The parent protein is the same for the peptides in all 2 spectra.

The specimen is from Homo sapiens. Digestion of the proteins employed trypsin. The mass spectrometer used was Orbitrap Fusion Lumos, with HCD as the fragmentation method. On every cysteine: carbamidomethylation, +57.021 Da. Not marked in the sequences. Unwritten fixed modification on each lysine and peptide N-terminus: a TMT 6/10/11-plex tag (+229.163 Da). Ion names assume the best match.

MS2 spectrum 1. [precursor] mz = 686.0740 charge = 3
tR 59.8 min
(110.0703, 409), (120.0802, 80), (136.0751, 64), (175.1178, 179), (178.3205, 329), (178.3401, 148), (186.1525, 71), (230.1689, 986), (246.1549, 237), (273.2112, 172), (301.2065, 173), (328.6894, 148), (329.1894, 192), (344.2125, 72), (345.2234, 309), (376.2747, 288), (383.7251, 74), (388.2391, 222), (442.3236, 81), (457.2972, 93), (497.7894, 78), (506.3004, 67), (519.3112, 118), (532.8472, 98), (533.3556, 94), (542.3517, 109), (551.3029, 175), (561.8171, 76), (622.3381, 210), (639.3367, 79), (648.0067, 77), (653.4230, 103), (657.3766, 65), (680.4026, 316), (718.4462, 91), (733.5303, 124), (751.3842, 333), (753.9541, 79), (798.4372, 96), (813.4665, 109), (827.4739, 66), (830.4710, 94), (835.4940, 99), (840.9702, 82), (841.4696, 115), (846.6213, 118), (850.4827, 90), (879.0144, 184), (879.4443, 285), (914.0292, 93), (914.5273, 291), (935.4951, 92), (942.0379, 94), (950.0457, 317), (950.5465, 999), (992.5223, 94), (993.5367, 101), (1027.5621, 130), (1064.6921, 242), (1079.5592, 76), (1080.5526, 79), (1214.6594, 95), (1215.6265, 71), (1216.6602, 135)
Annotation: immonium Y 136.0751, intact tag 230.1689, a1 273.2112, b1 301.2065, y1 376.2747, b2 388.2391, y5++ 532.8472, b3 551.3029, b4 622.3381, y7++ 653.4230, precursor-NH3+++ 680.4026, y2 733.5303, b5 751.3842, b11++ 840.9702, b11++ 13C 841.4696, y3 846.6213, b6 879.4443, b7 992.5223, y5 1064.6921, b8 1079.5592
Best match: ASYAEQLSMLKK [99%]

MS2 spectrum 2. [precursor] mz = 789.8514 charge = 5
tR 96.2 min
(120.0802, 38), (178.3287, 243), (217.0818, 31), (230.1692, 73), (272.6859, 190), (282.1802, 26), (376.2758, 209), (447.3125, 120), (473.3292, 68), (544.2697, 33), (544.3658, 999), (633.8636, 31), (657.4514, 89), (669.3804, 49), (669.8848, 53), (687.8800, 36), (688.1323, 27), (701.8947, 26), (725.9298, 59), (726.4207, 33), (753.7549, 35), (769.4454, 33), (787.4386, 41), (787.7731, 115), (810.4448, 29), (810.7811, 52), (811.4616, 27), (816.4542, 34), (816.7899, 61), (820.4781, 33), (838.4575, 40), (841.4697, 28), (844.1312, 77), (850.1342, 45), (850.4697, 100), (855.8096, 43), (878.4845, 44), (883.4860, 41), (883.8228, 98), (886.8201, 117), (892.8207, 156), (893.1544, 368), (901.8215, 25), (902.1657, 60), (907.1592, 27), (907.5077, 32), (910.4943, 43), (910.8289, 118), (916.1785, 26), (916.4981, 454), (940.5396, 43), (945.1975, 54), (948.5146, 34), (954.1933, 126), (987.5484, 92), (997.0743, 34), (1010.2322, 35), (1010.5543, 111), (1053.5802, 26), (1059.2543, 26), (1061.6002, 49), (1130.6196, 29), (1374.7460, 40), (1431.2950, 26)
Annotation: immonium F 120.0802, internal-SE 217.0818, intact tag 230.1692, y3++ 272.6859, internal-LPA 282.1802, y1 376.2758, y2 447.3125, y3 544.3658, b6++ 633.8636, y4 657.4514, b7++ 669.3804, b7++ 13C 669.8848, b8++ 725.9298, b15+++ 753.7549, b9++ 769.4454, b16+++ 787.4386, b16+++ 13C 787.7731, b10-NH3++ 811.4616, b17+++ 816.4542, b17+++ 13C 816.7899, b18+++ 850.1342, b18+++ 13C 850.4697, b19+++ 892.8207, b19+++ 13C 893.1544, b20+++ 916.4981, b12++ 940.5396, b21+++ 954.1933, b13++ 997.0743, b24+++ 1059.2543, b14++ 1061.6002
Best match: FFQKEQALSTLQLEHTSTQALVSELLPAK [99%]

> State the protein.
Nuclear mitotic apparatus protein 1 (NUMA1, Q14980).